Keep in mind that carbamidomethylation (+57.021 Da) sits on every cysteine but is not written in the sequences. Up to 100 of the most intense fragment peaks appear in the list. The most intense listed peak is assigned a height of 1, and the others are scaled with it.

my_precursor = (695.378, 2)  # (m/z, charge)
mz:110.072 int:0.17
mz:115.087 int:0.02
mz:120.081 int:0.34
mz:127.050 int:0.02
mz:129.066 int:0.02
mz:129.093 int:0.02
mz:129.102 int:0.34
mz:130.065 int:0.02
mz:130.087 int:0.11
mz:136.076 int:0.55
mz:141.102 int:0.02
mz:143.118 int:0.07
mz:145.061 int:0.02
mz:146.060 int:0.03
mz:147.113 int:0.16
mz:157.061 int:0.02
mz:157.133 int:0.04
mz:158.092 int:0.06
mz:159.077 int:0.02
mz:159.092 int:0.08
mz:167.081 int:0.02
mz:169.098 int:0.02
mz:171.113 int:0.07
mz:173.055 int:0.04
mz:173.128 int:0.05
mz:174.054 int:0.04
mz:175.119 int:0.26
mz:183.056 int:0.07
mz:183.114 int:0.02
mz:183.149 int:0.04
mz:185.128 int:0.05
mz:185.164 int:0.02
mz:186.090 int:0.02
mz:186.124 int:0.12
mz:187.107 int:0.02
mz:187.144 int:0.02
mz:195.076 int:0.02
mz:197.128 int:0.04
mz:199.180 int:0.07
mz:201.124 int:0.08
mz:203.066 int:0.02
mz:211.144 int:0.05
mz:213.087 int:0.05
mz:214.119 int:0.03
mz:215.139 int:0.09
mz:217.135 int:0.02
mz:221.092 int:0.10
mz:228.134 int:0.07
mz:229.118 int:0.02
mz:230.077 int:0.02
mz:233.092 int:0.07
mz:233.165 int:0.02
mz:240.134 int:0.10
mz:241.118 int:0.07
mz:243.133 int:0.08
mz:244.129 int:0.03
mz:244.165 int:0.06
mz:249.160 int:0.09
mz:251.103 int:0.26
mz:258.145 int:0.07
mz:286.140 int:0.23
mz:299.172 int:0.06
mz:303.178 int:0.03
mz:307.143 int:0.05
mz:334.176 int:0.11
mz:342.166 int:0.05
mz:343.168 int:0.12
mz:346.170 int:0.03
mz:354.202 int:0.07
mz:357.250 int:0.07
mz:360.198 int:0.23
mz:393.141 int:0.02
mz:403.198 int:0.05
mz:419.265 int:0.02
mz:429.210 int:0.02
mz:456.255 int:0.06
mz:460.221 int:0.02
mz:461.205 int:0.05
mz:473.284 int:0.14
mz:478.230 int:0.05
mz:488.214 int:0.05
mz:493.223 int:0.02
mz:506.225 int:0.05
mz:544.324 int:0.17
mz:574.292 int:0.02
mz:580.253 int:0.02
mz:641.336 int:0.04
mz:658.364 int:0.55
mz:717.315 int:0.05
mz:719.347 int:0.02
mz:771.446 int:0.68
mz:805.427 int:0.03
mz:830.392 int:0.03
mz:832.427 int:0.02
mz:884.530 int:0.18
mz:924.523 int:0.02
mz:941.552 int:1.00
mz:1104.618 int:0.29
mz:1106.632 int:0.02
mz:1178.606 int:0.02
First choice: GDLYGLLNALGGAR
Match confidence: very strong
Alternatives: -
PTMs: none
Formula: C61H100N18O19
Backbone bonds with an ion: 11 of 13
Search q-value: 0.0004
Order not shown by the fragments: G1-D2, G12-A13
Interpreted peaks: 175.119 y1, 303.178 y3, 360.198 y4, 473.284 y5, 544.324 y6, 658.364 y7, 771.446 y8, 884.530 y9, 941.552 y10, 1104.618 y11, 173.055 b2, 286.140 b3, 506.225 b5, 158.092 y1-NH3, 456.255 y5-NH3, 641.336 y7-NH3, 924.523 y10-NH3, 488.214 b5-H2O, 145.061 a2, 258.145 a3, 478.230 a5, 129.066 int. GA, 143.118 int. GL-CO, 157.133 int. AL-CO, 171.113 int. GL, 185.128 int. AL, 201.124 int. DL-CO, 221.092 int. YG, 228.134 int. LN, 229.118 int. DL, 299.172 int. LNA, 334.176 int. LYG, 136.076 Imm-Y

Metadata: The study's record names Spodoptera frugiperda and Trichoplusia ni. Recorded for this sample: strain: Sf21; material: cells; extract: tryptic peptides, high pH reversed-phase prefractionated; method: MaxQuant Andromeda peak list, HCD FTMS. Peptides were generated by digestion with trypsin. The software merged each recognised isotope cluster into one peak at charge 1.